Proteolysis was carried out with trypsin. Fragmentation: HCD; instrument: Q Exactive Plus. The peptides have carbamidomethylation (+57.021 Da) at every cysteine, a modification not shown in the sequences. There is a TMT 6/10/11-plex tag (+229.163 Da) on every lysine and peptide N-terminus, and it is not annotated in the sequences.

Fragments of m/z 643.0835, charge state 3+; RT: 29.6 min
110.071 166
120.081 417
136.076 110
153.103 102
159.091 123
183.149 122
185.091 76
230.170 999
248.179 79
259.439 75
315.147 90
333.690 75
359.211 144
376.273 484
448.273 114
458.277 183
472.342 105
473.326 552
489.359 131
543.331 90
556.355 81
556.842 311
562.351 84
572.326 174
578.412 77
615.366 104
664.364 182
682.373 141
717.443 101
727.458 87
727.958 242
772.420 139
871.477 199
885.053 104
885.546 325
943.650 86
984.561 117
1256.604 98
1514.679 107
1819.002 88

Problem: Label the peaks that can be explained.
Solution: 376.27 -> y1, 473.33 -> y2, 943.65 -> y4, 472.34 -> y4++, 578.41 -> y6++, 359.21 -> b1, 458.28 -> b2, 772.42 -> b4, 871.48 -> b5, 984.56 -> b6, 727.96 -> b8++, 159.09 -> imm. W, 230.17 -> tag ion

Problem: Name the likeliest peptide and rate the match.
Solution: EVWQVILKPK
Match confidence: 99%

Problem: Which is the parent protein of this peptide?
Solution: Insulin receptor substrate 1 (IRS-1, P79773), residues 160 to 169 (shared; other genes: 1).

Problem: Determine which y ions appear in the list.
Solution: y1, y2, y4 and y6.

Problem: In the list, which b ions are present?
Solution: b1, b2, b4, b5, b6 and b8.